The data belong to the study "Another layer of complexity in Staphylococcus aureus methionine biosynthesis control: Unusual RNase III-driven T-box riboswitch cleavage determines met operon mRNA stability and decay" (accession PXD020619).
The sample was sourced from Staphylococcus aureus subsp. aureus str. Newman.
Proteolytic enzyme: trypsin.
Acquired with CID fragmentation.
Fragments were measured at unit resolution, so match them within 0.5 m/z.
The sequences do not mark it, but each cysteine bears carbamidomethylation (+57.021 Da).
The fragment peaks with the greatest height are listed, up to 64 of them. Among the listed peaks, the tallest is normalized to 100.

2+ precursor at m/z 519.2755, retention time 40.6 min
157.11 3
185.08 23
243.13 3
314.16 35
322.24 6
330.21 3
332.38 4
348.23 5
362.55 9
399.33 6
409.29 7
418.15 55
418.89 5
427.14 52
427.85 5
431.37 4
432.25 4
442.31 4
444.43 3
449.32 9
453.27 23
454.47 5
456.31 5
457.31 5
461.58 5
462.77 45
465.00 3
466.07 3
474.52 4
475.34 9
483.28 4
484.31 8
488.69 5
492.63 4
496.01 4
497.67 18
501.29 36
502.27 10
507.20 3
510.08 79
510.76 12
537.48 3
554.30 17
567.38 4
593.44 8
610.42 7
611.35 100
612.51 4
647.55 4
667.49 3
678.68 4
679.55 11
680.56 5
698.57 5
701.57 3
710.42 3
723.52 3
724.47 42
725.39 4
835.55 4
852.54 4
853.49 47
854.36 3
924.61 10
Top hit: IAELGTMHR(+10)
Posterior probability: 99%
Chemical formula: C37[13C]6H74N10[15N]4O13S; Calculated mass: 1036.5363 Da; Mass error: +0.1 ppm; Cleavages seen: 7 of 8; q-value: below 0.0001; Source protein: Threonine--tRNA ligase (thrS, A6QHL6); Organism: Staphylococcus aureus; Neutral mass: 1036.536 Da; Order taken from the database: H8-R9
Peak identities: 157.11 a2, 185.08 y1 or b2, 314.16 b3, 322.24 y2, 362.55 y6 2+, 399.33 a4, 409.29 b4-H2O, 453.27 y3, 456.31 a5, 462.77 y8 2+, 484.31 b5, 510.08 precursor-H2O 2+, 554.30 y4, 567.38 b6-H2O, 611.35 y5, 612.51 y5 iso1, 724.47 y6, 725.39 y6 iso1, 853.49 y7, 854.36 y7 iso1, 924.61 y8